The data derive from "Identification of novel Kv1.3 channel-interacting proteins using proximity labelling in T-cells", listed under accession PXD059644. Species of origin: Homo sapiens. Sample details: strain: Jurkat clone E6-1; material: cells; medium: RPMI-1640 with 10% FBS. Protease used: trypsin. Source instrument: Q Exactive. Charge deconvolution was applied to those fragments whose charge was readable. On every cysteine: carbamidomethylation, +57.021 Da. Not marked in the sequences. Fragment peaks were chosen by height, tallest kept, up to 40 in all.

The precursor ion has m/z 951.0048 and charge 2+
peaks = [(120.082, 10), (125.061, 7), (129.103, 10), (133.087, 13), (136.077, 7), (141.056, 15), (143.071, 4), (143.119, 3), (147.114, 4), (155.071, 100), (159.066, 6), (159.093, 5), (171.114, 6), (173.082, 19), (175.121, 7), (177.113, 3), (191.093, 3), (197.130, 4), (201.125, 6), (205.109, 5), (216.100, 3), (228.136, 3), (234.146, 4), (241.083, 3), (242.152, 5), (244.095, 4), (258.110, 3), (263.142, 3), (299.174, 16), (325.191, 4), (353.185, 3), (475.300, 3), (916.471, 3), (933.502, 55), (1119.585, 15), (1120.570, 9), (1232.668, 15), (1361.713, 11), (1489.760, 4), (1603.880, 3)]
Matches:
1. AVQLQELWPGGLFWTR - 99%
Calculated monoisotopic mass: 1899.9996 Da
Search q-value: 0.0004
Protein match: Proteasome activator complex subunit 4 (PSME4, Q14997)
Location: 62-77
Taxon: Homo sapiens
Neutral mass: 1899.995 Da
Assigned peaks: y1 = 175.121, y8 = 933.502, y9 = 1119.585, y10 = 1232.668, y11 = 1361.713, y12 = 1489.760, b2 = 171.114, b3 = 299.174, y8-NH3 = 916.471, a2 = 143.119, internal-GGL = 228.136, internal-PGGL = 325.191, imm(F) = 120.082, imm(W) = 159.093